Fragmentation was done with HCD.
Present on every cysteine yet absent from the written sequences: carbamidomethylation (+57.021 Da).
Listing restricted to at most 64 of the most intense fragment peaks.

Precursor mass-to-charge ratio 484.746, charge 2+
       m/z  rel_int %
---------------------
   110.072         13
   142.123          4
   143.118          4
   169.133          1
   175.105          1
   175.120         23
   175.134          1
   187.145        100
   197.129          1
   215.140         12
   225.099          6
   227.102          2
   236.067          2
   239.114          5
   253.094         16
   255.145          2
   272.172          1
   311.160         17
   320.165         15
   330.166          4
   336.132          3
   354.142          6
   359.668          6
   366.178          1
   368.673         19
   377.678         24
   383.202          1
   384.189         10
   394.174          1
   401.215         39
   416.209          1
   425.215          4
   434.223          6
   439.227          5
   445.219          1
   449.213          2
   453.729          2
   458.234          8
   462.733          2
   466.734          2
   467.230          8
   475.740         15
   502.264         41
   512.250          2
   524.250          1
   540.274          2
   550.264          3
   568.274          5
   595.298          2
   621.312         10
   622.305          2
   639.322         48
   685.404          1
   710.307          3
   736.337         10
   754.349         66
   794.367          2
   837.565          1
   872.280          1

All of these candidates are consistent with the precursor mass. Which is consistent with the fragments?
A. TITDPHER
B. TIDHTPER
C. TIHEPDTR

Answer: B, TIDHTPER. Compare the matched b and y ions: 6 for A, 13 for B and 6 for C.

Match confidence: confident
Labelled peaks:
175.120 → y1 +R
401.215 → y3 +PE
502.264 → y4 +T
639.322 → y5 +H
320.165 → y5^2+
754.349 → y6 +D
377.678 → y6^2+
434.223 → y7^2+ +I
215.140 → b2 +TI
330.166 → b3 +D
467.230 → b4 +H
568.274 → b5 +T
794.367 → b7 +PE
383.202 → y3-H2O
384.189 → y3-NH3
621.312 → y5-H2O
311.160 → y5-H2O^2+
736.337 → y6-H2O
368.673 → y6-H2O^2+
425.215 → y7-H2O^2+
197.129 → b2-H2O
449.213 → b4-H2O
550.264 → b5-H2O
187.145 → a2
475.740 → precursor-H2O^2+
225.099 → int. DH-CO
227.102 → int. PE
239.114 → int. HT
253.094 → int. DH
336.132 → int. DHT-H2O
354.142 → int. DHT
366.178 → int. IDH
110.072 → immonium H